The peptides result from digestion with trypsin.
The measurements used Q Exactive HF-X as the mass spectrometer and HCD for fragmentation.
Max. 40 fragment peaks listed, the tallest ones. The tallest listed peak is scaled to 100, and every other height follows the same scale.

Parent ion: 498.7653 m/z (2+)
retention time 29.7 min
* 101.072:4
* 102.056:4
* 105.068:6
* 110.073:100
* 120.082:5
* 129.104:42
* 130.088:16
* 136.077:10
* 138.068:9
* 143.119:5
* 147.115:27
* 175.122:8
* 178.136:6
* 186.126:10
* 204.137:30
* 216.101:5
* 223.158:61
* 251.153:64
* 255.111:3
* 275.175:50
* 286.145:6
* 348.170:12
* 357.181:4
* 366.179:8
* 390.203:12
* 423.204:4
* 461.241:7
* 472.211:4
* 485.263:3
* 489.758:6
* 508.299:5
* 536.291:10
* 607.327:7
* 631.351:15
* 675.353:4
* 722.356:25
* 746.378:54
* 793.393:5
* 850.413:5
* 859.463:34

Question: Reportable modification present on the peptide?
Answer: No modifications to list.

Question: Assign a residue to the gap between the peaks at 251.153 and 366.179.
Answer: That is a gap of 115.026, so it matches aspartate (D) (residue mass 115.027).

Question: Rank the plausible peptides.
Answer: HLDGLADAGK (prob. 0.99)

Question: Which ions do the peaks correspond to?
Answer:
110.073  imm. H
251.153  b2
223.158  a2
746.378  y8
275.175  y3
129.104  y1-H2O
859.463  y9
204.137  y2
147.115  y1
722.356  b7
130.088  y1-NH3
631.351  y7
390.203  y4
348.170  b3-H2O
186.126  y2-H2O
536.291  b5
366.179  b3
461.241  y5
607.327  b6
489.758  parent-H2O 2+
286.145  int(LDG)
850.413  b9
793.393  b8
423.204  b4
357.181  int(DGLA)

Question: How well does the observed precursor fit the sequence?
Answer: Theoretical m/z 498.7591; mass error +12.5 ppm.

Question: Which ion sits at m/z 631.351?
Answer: mz=631.351; ion=y7; description=the last 7 residues (GLADAGK), charge 1+

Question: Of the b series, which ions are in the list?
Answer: b2, b3, b4, b5, b6, b7, b8 and b9.